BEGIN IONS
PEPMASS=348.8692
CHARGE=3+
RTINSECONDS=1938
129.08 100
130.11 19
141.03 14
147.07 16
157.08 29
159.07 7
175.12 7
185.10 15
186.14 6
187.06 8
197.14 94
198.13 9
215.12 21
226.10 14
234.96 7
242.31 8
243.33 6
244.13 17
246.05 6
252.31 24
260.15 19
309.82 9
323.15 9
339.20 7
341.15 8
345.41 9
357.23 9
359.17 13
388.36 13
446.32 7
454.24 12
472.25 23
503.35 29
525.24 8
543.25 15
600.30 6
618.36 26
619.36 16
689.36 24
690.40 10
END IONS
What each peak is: y1 147.07, y2 260.15, y3 388.36, y4 503.35, y4^2 252.31, y5 618.36, y5^2 309.82, y6 689.36, y6^2 345.41, y1-18 129.08, y5-18 600.30, b3-17 339.20, a2 215.12, y6 isotope 690.40
First choice: EILADDKLK
Reliability: 99%
Could also be: none
Chemical formula: C46H81N11O16
Theoretical neutral mass: 1043.5863 Da
Error: -0.5 ppm
Explained intensity: 45%
Bonds covered: 6 of 8
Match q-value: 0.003
Source protein: DM2 domain-containing protein (HKX05_07450, A0A147JBK9)
Precursor neutral mass: 1043.586 Da

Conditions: Species in the dataset: Rhizobium sp. Leaf68 and Sphingomonas sp. Leaf257. The proteins had been digested by trypsin. Spectra from Orbitrap Fusion, fragmentation method HCD. Expect fragment mass errors of up to 0.5 m/z.